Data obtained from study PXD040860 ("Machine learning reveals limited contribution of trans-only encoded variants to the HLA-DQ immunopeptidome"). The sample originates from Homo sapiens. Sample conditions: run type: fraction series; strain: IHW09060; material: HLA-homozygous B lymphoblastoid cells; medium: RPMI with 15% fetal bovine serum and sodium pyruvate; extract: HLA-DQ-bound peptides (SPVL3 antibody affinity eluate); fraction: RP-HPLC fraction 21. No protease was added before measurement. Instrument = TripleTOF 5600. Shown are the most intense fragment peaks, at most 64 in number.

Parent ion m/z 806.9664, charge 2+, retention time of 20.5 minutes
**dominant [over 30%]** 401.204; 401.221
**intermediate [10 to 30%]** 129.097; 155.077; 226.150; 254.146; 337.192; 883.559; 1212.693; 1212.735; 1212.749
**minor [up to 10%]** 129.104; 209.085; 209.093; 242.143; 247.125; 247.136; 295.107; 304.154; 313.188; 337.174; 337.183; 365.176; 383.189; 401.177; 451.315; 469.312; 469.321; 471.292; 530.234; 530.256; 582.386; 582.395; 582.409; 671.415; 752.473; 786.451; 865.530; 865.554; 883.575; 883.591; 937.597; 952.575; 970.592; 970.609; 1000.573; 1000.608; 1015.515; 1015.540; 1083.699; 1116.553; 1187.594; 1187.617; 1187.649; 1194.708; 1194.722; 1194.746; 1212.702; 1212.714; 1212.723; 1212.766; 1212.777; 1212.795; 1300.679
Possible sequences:
1. IVKQITSISIEPGVE	99%
PTMs: none; Chemical formula: C72H125N17O24; Calculated monoisotopic mass: 1611.9083 Da; Mass error: +6.1 ppm; Share of listed intensity explained: 40%; Taxon: Homo sapiens; Measured neutral mass: 1611.918 Da
Explained peaks: 247.125 -> y(2), 254.146 -> int PGV, 304.154 -> y(3), 383.189 -> y(4)-H2O, 401.204 -> y(4), 451.315 -> b(4)-H2O, 469.312 -> b(4), 471.292 -> int KQIT, 530.256 -> y(5), 582.395 -> b(5), 752.473 -> b(7)-H2O, 865.554 -> b(8)-H2O, 883.559 -> b(8), 952.575 -> b(9)-H2O, 970.592 -> b(9), 1083.699 -> b(10), 1194.708 -> b(11)-H2O, 1212.723 -> b(11)